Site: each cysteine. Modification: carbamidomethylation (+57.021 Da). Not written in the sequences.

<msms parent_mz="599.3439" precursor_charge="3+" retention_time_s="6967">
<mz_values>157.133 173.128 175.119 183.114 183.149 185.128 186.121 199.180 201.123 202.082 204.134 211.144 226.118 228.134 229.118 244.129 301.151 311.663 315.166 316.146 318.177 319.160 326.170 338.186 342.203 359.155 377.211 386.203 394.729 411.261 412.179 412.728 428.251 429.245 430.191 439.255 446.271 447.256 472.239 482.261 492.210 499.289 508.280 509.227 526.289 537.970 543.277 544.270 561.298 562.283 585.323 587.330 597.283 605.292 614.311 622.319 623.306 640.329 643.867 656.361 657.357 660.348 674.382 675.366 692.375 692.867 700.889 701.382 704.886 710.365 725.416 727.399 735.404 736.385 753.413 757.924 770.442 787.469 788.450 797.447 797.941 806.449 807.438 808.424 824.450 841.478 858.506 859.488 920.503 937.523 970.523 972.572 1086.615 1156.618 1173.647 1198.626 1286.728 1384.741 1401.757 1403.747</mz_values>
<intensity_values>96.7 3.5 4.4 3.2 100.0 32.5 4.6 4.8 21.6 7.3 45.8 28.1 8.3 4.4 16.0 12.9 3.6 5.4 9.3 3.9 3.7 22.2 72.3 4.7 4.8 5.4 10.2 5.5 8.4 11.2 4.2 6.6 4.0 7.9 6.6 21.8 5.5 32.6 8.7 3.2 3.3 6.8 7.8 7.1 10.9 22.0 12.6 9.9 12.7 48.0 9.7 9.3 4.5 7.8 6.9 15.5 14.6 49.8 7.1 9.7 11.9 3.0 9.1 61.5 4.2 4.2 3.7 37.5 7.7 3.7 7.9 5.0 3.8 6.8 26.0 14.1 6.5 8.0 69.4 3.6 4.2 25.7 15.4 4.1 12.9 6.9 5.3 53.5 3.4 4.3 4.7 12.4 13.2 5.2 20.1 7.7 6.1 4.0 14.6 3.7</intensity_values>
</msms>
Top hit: ALPIDLSNLALLDKN[+0.9840]GK (confidence 0.98)
Formula: C80H138N20O26
Precursor error: +0.4 ppm
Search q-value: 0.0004
Source protein: Large ribosomal subunit protein uL24 (rplX, Q5LW47)
Protein positions: 61-77
Organism: Ruegeria pomeroyi
Peaks accounted for:
LP-CO internal: 183.149
a2+: 157.133
PID internal: 326.170
y7+: 788.450
y6+: 675.366
y8+: 859.488
PIDLSN internal: 640.329
y5+: 562.283
y2+: 204.134
y13++: 701.382
y4+: 447.256
b2+: 185.128
LP internal: 211.144
y15++: 806.449
y3+: 319.160
y15+++: 537.970
LPID internal: 439.255
LS internal: 201.123
y11+: 1173.647
ID internal: 229.118
y13+: 1401.757
y14++: 757.924
y10+: 1086.615
DK internal: 244.129
b8+: 824.450
y9+: 972.572
y6-H2O+: 657.357
PIDLS internal: 526.289
y5-H2O+: 544.270
y11++: 587.330
LSN internal: 315.166
LDKN[+0.9840] internal: 472.239
y7++: 394.729
y4-H2O+: 429.245
SN internal: 202.082
y12++: 643.867
y8-H2O+: 841.478
DLSN internal: 430.191
y7-H2O+: 770.442
y12+: 1286.728
SNLA internal: 386.203
DKN[+0.9840] internal: 359.155
y11-NH3+: 1156.618
IDL internal: 342.203
y6++: 338.186
NL internal: 228.134
y13-NH3++: 692.867
y15-NH3++: 797.941
y13-H2O++: 692.375
y13-NH3+: 1384.741
LSNL internal: 428.251
y15-H2O++: 797.447
y3-H2O+: 301.151
LS-CO internal: 173.128
b9-NH3+: 920.503
LS-H2O internal: 183.114

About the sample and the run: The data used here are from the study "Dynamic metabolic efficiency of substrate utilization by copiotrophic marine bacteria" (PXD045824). The study covers Alteromonas macleodii and Ruegeria pomeroyi DSS-3. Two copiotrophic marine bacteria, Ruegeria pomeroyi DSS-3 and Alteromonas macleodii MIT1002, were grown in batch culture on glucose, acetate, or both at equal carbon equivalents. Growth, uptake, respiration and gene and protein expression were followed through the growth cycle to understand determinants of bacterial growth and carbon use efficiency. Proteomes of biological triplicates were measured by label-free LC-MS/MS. Proteins were digested with trypsin. Instrument | Orbitrap Fusion.